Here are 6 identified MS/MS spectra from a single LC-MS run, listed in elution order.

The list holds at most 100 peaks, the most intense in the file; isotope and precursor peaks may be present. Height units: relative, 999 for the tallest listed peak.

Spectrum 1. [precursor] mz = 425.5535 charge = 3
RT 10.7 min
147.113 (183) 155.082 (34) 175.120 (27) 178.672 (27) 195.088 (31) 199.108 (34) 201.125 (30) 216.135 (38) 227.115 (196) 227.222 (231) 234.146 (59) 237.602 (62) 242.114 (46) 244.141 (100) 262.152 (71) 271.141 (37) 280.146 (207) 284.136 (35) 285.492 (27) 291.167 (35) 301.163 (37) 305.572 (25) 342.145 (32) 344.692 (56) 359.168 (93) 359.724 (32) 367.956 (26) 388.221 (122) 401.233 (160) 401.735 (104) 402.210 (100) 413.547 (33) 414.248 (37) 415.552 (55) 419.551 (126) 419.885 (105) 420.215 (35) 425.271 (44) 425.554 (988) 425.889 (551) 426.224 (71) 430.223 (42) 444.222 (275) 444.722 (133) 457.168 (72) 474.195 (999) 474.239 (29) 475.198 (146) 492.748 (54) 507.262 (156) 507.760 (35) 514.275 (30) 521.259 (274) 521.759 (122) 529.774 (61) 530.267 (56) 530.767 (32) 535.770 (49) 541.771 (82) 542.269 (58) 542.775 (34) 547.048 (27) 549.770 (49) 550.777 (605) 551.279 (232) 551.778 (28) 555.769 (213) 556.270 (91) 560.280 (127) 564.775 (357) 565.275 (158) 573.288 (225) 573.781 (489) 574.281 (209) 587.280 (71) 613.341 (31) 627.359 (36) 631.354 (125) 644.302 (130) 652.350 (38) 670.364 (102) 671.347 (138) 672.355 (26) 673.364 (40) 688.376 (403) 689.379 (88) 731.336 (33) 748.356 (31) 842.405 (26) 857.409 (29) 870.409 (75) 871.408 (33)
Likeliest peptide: SRDDLGSRPGSK
Estimated confidence: very strong
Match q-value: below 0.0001 | Neutral mass: 1273.639 Da
Peak annotations: 147.113: y_1 | 155.082: internal PG | 216.135: y_2-H2O | 227.115: b_2-NH3 | 234.146: y_2 | 237.602: b_4^2 | 242.114: internal PGS | 244.141: b_2 | 291.167: y_3 | 301.163: internal GSR | 342.145: b_3-NH3 | 344.692: y_7^2 | 359.168: b_3 | 388.221: y_4 | 401.233: y_8^2 | 401.735: y_8^2 isotope | 414.248: internal LGSR | 419.551: p-H2O^3 | 419.885: p-H2O^3 isotope | 425.554: p^3 | 425.889: p^3 isotope | 426.224: p^3 2nd isotope | 444.222: b_8^2 | 444.722: b_8^2 isotope | 457.168: b_4-NH3 | 474.195: b_4 | 475.198: b_4 isotope | 492.748: b_9^2 | 521.259: b_10^2 | 521.759: b_10^2 isotope | 555.769: b_11-H2O^2 | 556.270: b_11-H2O^2 isotope | 564.775: b_11^2 | 565.275: b_11^2 isotope | 587.280: b_5 | 613.341: y_6-H2O | 631.354: y_6 | 644.302: b_6 | 670.364: y_7-H2O | 671.347: y_7-NH3 | 672.355: y_7-NH3 isotope | 688.376: y_7 | 689.379: y_7 isotope | 731.336: b_7 | 870.409: b_8-NH3 | 871.408: b_8-NH3 isotope

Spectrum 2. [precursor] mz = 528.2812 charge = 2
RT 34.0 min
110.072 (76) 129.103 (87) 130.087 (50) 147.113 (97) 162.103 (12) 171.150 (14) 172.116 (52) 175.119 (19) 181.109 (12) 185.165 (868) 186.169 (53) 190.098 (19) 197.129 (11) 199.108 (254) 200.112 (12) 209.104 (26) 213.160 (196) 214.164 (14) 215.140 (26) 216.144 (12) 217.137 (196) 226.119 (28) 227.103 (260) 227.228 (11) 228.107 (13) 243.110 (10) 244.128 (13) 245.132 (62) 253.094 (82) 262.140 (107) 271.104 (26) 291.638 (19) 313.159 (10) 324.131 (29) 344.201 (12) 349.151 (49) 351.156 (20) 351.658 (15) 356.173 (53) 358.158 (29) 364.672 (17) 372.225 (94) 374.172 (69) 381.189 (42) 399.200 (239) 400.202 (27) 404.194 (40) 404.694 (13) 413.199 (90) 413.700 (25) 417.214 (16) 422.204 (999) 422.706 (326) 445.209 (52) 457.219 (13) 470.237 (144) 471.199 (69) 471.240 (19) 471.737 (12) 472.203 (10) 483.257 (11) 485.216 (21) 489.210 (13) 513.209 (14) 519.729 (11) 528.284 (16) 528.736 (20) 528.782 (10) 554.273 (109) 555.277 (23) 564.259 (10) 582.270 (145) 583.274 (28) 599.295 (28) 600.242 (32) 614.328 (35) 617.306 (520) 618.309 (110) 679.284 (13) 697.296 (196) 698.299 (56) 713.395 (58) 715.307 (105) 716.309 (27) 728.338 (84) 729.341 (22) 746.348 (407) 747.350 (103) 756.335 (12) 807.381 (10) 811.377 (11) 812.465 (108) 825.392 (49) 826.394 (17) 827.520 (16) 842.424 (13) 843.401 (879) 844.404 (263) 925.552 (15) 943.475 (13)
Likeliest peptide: LVPEFAHDK
Estimated confidence: very strong
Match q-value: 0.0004 | Neutral mass: 1054.548 Da
Peak annotations: 110.072: imm(H) | 129.103: y_1-H2O | 130.087: y_1-NH3 | 147.113: y_1 | 181.109: internal AH-CO | 185.165: a_2 | 186.169: a_2 isotope | 197.129: internal VP | 199.108: internal PE-CO | 200.112: internal PE-CO isotope | 209.104: internal AH | 213.160: b_2 | 214.164: b_2 isotope | 227.103: internal PE | 228.107: internal PE isotope | 244.128: y_2-H2O | 253.094: internal HD | 262.140: y_2 | 324.131: internal AHD | 356.173: internal FAH | 364.672: y_6-H2O^2 | 374.172: internal PEF | 381.189: y_3-H2O | 399.200: y_3 | 400.202: y_3 isotope | 413.199: y_7-H2O^2 | 413.700: y_7-H2O^2 isotope | 422.204: y_7^2 | 422.706: y_7^2 isotope | 445.209: internal PEFA | 470.237: y_4 | 471.199: internal FAHD | 471.240: y_4 isotope | 472.203: internal FAHD isotope | 485.216: internal EFAH | 528.284: p^2 | 528.782: p^2 isotope | 582.270: internal PEFAH | 583.274: internal PEFAH isotope | 599.295: y_5-H2O | 617.306: y_5 | 618.309: y_5 isotope | 697.296: internal PEFAHD | 698.299: internal PEFAHD isotope | 728.338: y_6-H2O | 729.341: y_6-H2O isotope | 746.348: y_6 | 747.350: y_6 isotope | 825.392: y_7-H2O | 826.394: y_7-H2O isotope | 843.401: y_7 | 844.404: y_7 isotope
Probably mixed in: MIVVNQPQK (2+, m/z 528.80): 245.132: b_2 | 344.201: b_3 | 372.225: y_3 | 614.328: y_5 | 713.395: y_6 | 812.465: y_7 | 925.552: y_8

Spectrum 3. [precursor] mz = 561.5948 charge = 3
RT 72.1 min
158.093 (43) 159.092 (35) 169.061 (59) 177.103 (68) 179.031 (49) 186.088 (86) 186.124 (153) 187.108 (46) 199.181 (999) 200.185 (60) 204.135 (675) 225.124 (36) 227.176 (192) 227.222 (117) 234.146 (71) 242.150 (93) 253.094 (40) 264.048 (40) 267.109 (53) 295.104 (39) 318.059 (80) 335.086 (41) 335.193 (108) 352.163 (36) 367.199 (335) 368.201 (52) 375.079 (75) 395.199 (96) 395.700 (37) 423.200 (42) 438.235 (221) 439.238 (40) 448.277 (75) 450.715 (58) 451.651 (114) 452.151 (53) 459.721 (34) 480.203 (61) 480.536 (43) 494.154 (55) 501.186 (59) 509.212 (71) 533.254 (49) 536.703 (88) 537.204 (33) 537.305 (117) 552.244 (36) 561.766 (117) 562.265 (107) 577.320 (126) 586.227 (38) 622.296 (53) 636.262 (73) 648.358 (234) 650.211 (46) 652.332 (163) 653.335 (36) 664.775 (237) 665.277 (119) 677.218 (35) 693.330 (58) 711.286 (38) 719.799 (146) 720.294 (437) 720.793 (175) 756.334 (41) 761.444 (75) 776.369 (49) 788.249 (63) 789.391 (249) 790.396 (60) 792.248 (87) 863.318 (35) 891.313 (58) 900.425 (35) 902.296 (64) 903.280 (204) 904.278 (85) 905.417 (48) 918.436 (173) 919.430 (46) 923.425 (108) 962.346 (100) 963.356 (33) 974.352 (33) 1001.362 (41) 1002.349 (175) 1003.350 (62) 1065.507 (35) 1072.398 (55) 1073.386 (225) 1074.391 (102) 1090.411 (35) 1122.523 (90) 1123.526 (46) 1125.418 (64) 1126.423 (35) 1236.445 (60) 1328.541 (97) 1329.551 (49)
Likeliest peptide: LLQGC[+45.9877]GFEHDVAYGK
Estimated confidence: strong
Neutral mass: 1681.763 Da
Peak annotations: 158.093: internal QG-CO | 186.088: internal QG | 186.124: y_2-H2O | 187.108: y_2-NH3 | 199.181: a_2 | 200.185: a_2 isotope | 204.135: y_2 | 227.176: b_2 | 242.150: internal LQ | 253.094: internal HD | 264.048: internal GC[+45.9877]G | 267.109: internal EH | 335.086: internal QGC[+45.9877] | 352.163: internal HDV | 367.199: y_3 | 368.201: y_3 isotope | 395.199: y_7^2 | 395.700: y_7^2 isotope | 423.200: internal HDVA | 438.235: y_4 | 439.238: y_4 isotope | 450.715: y_8-H2O^2 | 459.721: y_8^2 | 533.254: y_9^2 | 537.305: y_5 | 636.262: y_11^2 | 652.332: y_6 | 653.335: y_6 isotope | 664.775: y_12^2 | 665.277: y_12^2 isotope | 719.799: y_13-H2O^2 | 720.294: y_13-NH3^2 | 720.793: y_13-NH3^2 isotope | 789.391: y_7 | 790.396: y_7 isotope | 900.425: y_8-H2O | 918.436: y_8 | 1065.507: y_9 | 1122.523: y_10 | 1123.526: y_10 isotope | 1328.541: y_12 | 1329.551: y_12 isotope
Probably mixed in: NQEHLATELAELTSK (3+, m/z 561.96): 234.146: y_2 | 335.193: y_3 | 448.277: y_4 | 509.212: b_4 | 577.320: y_5 | 622.296: b_5 | 648.358: y_6 | 693.330: b_6 | 761.444: y_7 | 923.425: b_8

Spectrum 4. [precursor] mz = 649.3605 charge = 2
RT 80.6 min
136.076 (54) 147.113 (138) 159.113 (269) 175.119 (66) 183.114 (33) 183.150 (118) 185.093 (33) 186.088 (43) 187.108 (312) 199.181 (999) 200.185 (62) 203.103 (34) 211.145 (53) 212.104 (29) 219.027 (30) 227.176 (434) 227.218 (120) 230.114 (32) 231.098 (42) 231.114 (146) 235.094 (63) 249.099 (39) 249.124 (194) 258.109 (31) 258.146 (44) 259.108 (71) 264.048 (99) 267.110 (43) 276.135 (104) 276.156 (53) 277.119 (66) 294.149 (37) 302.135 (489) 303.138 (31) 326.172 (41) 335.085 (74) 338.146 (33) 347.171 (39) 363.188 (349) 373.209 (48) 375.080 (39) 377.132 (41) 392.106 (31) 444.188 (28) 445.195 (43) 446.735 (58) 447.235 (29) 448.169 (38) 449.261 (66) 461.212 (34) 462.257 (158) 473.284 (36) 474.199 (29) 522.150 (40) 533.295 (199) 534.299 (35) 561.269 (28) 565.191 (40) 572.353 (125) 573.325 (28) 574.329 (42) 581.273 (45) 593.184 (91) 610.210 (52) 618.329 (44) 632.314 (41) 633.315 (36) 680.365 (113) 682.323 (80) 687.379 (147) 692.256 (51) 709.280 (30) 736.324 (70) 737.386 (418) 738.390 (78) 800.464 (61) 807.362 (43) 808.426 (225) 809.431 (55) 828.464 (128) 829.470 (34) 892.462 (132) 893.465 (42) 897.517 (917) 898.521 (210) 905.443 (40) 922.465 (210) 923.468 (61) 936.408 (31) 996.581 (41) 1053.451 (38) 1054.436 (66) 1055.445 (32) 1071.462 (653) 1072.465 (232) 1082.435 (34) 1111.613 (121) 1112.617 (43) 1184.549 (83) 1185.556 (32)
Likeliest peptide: SVDVPIDVANLR
Estimated confidence: very strong
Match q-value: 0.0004 | Neutral mass: 1296.706 Da
Peak annotations: 159.113: a_2 | 175.119: y_1 | 187.108: b_2 | 302.135: b_3 | 303.138: b_3 isotope | 326.172: internal PID | 449.261: y_8^2 | 473.284: y_4 | 572.353: y_5 | 687.379: y_6 | 800.464: y_7 | 897.517: y_8 | 898.521: y_8 isotope | 996.581: y_9 | 1111.613: y_10 | 1112.617: y_10 isotope

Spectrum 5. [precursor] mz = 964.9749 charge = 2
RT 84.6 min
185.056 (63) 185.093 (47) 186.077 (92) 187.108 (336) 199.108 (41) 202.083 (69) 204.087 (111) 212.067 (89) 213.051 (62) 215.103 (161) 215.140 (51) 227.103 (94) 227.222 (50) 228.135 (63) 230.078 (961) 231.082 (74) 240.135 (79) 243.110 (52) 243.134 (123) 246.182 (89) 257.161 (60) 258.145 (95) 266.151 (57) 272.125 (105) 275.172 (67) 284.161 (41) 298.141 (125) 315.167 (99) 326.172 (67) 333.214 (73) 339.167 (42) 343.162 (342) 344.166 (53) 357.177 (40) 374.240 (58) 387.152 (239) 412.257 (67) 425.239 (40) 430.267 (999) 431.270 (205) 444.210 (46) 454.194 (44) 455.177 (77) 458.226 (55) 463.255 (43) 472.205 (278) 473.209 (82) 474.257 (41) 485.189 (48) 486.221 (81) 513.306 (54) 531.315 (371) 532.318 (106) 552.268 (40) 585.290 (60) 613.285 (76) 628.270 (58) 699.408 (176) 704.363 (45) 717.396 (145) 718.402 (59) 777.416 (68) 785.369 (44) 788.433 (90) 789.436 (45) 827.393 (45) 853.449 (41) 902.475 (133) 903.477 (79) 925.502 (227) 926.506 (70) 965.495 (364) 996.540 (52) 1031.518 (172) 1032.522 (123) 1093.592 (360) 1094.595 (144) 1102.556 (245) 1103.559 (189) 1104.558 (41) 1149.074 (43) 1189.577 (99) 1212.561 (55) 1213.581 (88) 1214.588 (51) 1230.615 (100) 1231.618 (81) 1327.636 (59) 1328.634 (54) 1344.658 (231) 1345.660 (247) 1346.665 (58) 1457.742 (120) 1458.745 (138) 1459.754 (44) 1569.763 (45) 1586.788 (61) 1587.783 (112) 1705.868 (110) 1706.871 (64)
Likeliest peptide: DNIELNQAENAWTPSVK
Estimated confidence: very strong
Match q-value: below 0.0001 | Neutral mass: 1927.935 Da
Peak annotations: 185.093: internal PS | 187.108: internal SV | 199.108: internal TP | 202.083: a_2 | 212.067: b_2-H2O | 213.051: b_2-NH3 | 215.140: internal IE-CO | 228.135: internal NI | 230.078: b_2 | 231.082: b_2 isotope | 243.110: internal NQ | 243.134: internal IE | 246.182: y_2 | 266.151: internal PSV-H2O | 284.161: internal PSV | 315.167: a_3 | 333.214: y_3 | 339.167: internal NIE-H2O | 343.162: b_3 | 344.166: b_3 isotope | 357.177: internal NIE | 412.257: y_4-H2O | 430.267: y_4 | 431.270: y_4 isotope | 444.210: a_4 | 454.194: b_4-H2O | 455.177: b_4-NH3 | 472.205: b_4 | 473.209: b_4 isotope | 513.306: y_5-H2O | 531.315: y_5 | 532.318: y_5 isotope | 585.290: b_5 | 717.396: y_6 | 718.402: y_6 isotope | 788.433: y_7 | 789.436: y_7 isotope | 827.393: b_7 | 902.475: y_8 | 903.477: y_8 isotope | 1031.518: y_9 | 1032.522: y_9 isotope | 1102.556: y_10 | 1103.559: y_10 isotope | 1104.558: y_10 2nd isotope | 1212.561: b_11 | 1213.581: y_11-NH3 | 1214.588: y_11-NH3 isotope | 1230.615: y_11 | 1231.618: y_11 isotope | 1327.636: y_12-NH3 | 1328.634: y_12-NH3 isotope | 1344.658: y_12 | 1345.660: y_12 isotope | 1346.665: y_12 2nd isotope | 1457.742: y_13 | 1458.745: y_13 isotope | 1459.754: y_13 2nd isotope | 1569.763: y_14-NH3 | 1586.788: y_14 | 1587.783: y_14 isotope
Probably mixed in: DVGDVLDAFKEPEEEKPAPEPEVVQK (3+, m/z 965.49): 215.103: b_2 | 272.125: b_3 | 275.172: y_2 | 374.240: y_3 | 387.152: b_4 | 486.221: b_5 | 699.408: y_6 | 785.369: b_8 | 925.502: y_8 | 996.540: y_9 | 1093.592: y_10 | 1189.577: b_11 | 1705.868: y_15

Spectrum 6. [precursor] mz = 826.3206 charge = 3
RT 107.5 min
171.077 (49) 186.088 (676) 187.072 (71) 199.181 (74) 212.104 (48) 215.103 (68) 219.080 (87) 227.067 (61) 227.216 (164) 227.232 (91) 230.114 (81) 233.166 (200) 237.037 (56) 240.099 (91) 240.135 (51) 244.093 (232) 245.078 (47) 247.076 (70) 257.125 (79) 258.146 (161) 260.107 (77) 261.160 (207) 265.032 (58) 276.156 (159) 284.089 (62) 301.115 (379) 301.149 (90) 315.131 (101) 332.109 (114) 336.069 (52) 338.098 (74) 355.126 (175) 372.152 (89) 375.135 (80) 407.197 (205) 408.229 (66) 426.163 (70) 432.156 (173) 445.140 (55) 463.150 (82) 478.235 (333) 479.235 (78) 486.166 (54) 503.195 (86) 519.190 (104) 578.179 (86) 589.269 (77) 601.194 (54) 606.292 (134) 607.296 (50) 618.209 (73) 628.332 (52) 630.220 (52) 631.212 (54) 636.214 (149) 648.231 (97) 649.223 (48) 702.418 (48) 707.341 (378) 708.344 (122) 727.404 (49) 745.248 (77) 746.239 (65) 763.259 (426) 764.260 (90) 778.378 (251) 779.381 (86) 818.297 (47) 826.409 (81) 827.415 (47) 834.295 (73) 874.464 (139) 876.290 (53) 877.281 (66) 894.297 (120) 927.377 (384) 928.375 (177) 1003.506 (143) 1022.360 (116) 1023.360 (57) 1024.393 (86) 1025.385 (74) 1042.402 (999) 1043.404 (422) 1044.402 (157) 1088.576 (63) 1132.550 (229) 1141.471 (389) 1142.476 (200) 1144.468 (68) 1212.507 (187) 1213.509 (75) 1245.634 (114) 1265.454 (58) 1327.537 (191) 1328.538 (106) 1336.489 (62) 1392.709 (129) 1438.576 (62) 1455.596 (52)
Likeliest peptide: NADMSEDMQQDAVDC[+45.9877]ATQAMEK
Estimated confidence: strong
Neutral mass: 2475.940 Da
Peak annotations: 186.088: b_2 | 187.072: internal AD | 212.104: internal TQ-H2O | 215.103: internal VD | 219.080: internal MS | 227.067: internal ED-H2O | 230.114: internal TQ | 237.037: internal DC[+45.9877]-CO | 244.093: internal QD | 245.078: internal ED | 247.076: internal DM | 257.125: internal QQ | 258.146: y_2-H2O | 260.107: internal MQ | 265.032: internal DC[+45.9877] | 276.156: y_2 | 284.089: b_3-NH3 | 301.115: b_3 | 301.149: internal ATQ | 315.131: internal QDA | 332.109: internal SED | 336.069: internal DC[+45.9877]A | 372.152: internal QQD | 375.135: internal DMQ | 407.197: y_3 | 432.156: b_4 | 463.150: internal DMSE | 478.235: y_4 | 479.235: y_4 isotope | 503.195: internal DMQQ | 519.190: b_5 | 589.269: y_5-NH3 | 606.292: y_5 | 607.296: y_5 isotope | 630.220: b_6-H2O | 648.231: b_6 | 707.341: y_6 | 708.344: y_6 isotope | 745.248: b_7-H2O | 746.239: b_7-NH3 | 763.259: b_7 | 764.260: b_7 isotope | 778.378: y_7 | 779.381: y_7 isotope | 876.290: b_8-H2O | 877.281: b_8-NH3 | 894.297: b_8 | 927.377: y_8 | 928.375: y_8 isotope | 1022.360: b_9 | 1023.360: b_9 isotope | 1024.393: y_9-H2O | 1042.402: y_9 | 1043.404: y_9 isotope | 1044.402: y_9 2nd isotope | 1141.471: y_10 | 1142.476: y_10 isotope | 1212.507: y_11 | 1213.509: y_11 isotope | 1265.454: b_11 | 1327.537: y_12 | 1328.538: y_12 isotope | 1336.489: b_12 | 1438.576: y_13-NH3 | 1455.596: y_13

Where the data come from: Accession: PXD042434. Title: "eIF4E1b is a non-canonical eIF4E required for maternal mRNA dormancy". organism=Danio rerio. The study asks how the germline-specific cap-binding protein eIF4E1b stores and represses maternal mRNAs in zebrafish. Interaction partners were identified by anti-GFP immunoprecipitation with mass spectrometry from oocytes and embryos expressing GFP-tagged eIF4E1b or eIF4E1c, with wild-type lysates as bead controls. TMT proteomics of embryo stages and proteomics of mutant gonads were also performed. Proteolysis: trypsin. The fragments were produced by HCD.